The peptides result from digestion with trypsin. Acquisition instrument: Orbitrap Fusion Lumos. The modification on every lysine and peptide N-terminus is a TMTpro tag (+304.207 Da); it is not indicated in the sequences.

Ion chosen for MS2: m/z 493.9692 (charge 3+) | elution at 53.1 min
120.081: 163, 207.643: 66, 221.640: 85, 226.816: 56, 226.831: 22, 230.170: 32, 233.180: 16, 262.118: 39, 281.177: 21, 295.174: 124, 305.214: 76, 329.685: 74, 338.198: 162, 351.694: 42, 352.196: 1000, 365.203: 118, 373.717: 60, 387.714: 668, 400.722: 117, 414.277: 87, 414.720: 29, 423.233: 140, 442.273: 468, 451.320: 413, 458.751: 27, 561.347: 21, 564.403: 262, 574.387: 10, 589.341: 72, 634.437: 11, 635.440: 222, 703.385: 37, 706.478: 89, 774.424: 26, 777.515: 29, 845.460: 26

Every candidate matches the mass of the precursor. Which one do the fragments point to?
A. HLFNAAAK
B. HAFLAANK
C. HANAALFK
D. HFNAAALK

HFNAAALK, candidate D. Counting the matched b and y ions gives 3 for A, 3 for B, 3 for C and 16 for D.

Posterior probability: 99%
Peak annotations: imm(F) 120.08 | b1++ 221.64 | internal FN 262.12 | b2++ 295.17 | intact tag 305.21 | b3++ 352.20 | b4++ 387.71 | a1+ 414.28 | b5-NH3++ 414.72 | b5++ 423.23 | b1+ 442.27 | y1+ 451.32 | b6++ 458.75 | a2+ 561.35 | y2+ 564.40 | b2+ 589.34 | y3+ 635.44 | b3+ 703.39 | y4+ 706.48 | b4+ 774.42 | y5+ 777.52 | b5+ 845.46